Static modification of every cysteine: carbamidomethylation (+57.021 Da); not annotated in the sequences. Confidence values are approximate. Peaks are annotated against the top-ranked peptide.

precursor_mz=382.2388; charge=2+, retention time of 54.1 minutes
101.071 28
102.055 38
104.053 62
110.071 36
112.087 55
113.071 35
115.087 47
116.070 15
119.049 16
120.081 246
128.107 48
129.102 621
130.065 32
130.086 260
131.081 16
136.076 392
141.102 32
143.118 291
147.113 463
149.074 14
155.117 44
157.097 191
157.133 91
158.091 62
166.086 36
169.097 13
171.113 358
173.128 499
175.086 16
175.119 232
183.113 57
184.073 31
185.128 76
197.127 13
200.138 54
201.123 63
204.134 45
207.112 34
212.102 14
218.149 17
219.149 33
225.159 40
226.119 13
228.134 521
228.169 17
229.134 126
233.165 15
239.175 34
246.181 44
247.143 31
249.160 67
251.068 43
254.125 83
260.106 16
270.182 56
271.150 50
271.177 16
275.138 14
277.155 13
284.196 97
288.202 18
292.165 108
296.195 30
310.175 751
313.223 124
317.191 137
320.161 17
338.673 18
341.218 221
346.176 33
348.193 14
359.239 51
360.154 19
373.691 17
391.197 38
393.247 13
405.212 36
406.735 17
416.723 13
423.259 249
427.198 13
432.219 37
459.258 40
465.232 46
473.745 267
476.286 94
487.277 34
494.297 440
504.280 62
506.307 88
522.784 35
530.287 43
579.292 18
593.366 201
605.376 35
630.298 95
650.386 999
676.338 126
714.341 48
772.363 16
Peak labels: 147.11 = y1, 310.18 = y2, 423.26 = y3, 494.30 = y4, 593.37 = y5, 650.39 = y6, 171.11 = b2, 270.18 = b3, 341.22 = b4, 129.10 = y1-H2O, 130.09 = y1-NH3, 292.17 = y2-H2O, 476.29 = y4-H2O, 143.12 = a2, 313.22 = a4, 157.10 = internal GV, 157.13 = internal AL-CO, 185.13 = internal AL, 228.13 = internal GVA, 249.16 = internal LY-CO, 277.16 = internal LY, 284.20 = internal VAL, 348.19 = internal ALY, 136.08 = immonium Y
Leading candidate: LGVALYK (0.99)
Modified residues: none | Formula: C37H62N8O9 | Precursor mass error: -1.2 ppm | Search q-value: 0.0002 | Order not fixed by the main ion series: none

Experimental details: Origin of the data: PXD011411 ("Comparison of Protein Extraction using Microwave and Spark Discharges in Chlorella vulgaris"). The biological material was derived from Chlorella vulgaris. Experimental condition: material: whole cells; treatment: spark discharge; extract: pellet; time: directly processed. Protease used: trypsin. Peptides were fragmented with HCD and the spectra were recorded on Q Exactive.